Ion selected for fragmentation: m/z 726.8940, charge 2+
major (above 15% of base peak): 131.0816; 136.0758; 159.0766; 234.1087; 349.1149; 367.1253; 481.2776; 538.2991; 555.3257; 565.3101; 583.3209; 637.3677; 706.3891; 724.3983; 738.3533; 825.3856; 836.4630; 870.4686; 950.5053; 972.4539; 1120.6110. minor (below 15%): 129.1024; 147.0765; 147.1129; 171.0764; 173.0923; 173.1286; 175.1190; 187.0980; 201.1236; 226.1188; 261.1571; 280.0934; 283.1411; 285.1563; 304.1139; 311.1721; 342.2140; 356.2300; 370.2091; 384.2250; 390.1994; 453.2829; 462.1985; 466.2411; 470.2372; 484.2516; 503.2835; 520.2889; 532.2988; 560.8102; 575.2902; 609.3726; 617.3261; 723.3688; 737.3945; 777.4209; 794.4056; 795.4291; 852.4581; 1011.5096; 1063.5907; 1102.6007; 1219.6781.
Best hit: AGAGLGGVPGVGGLGVSAG - 0.99
PTMs: none; Elemental formula: C62H105N19O21; Intensity explained: 46%; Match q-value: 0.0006; Protein match: Elastin (ELN, P15502); Peptide ends: one end was not made by the enzyme
Peak annotations: 147.0765 -> y2 | 234.1087 -> y3 | 285.1563 -> int(GLGG) | 311.1721 -> int(GGVP) | 342.2140 -> a5 | 370.2091 -> b5 | 390.1994 -> y5 | 466.2411 -> b7-H2O | 481.2776 -> int(PGVGGL) | 484.2516 -> b7 | 503.2835 -> y6 | 555.3257 -> a8 | 565.3101 -> b8-H2O | 583.3209 -> b8 | 617.3261 -> y8 | 737.3945 -> b10 | 836.4630 -> b11 | 852.4581 -> y11-H2O | 870.4686 -> y11 | 950.5053 -> b13 | 1063.5907 -> b14 | 1102.6007 -> b15-H2O | 1120.6110 -> b15 | 1219.6781 -> b16

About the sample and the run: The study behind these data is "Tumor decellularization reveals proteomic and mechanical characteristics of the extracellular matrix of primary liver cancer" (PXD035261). The sample under study is from Homo sapiens. The protease used was trypsin. Fragmentation by HCD; spectra measured on Orbitrap Fusion Lumos.